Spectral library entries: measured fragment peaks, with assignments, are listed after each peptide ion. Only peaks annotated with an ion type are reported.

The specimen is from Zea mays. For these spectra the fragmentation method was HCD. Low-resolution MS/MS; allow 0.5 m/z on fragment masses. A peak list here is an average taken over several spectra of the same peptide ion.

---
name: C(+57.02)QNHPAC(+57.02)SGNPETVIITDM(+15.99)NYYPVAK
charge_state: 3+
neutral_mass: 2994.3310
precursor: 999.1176
peaks:
  414.33: 100  # y4
  415.31: 19  # y4 13C
  540.27: 21  # b4
  541.29: 9  # b4 13C
  563.96: 16  # b10++
  612.50: 7  # b11++
  718.58: 53  # b13-H2O++
  727.49: 21  # b13++
  740.46: 10  # y6
  768.08: 45  # b14-H2O++
  824.62: 12  # b15-H2O++
  854.55: 10  # y7
  868.44: 9  # b7
  1001.53: 12  # y8
  1002.61: 6  # y8 13C
  1109.47: 18  # b10-NH3
  1110.51: 12  # b10-NH3 13C
  1116.56: 20  # y9
  1117.58: 12  # y9 13C
  1126.49: 76  # b10
  1127.49: 40  # b10 13C
  1217.59: 35  # y10
  1330.72: 27  # y11
  1331.71: 16  # y11 13C
  1443.85: 12  # y12
  1444.84: 10  # y12 13C
  1665.86: 7  # b15
  1666.83: 6  # b15 13C
How sure: 0.99

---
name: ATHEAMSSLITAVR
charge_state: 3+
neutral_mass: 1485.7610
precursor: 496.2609
peaks:
  173.18: 14  # b2
  175.15: 36  # y1
  257.21: 9  # y2-NH3
  274.28: 10  # y2
  310.27: 7  # b3
  328.32: 5  # y3-NH3
  345.27: 18  # y3
  429.35: 5  # y4-NH3
  439.30: 15  # b4
  446.39: 100  # y4
  447.30: 14  # y4 13C
  510.31: 19  # b5
  511.29: 5  # b5 13C
  541.40: 7  # y5-H2O
  559.45: 63  # y5
  560.39: 13  # y5 13C
  641.38: 19  # b6
  642.35: 5  # b6 13C
  672.55: 8  # y6
  710.39: 7  # b7-H2O
  728.48: 8  # b7
  759.53: 5  # y7
  797.39: 20  # b8-H2O
  798.46: 6  # b8-H2O 13C
  815.46: 11  # b8
  910.50: 12  # b9-H2O
  928.53: 7  # b9
How sure: 0.99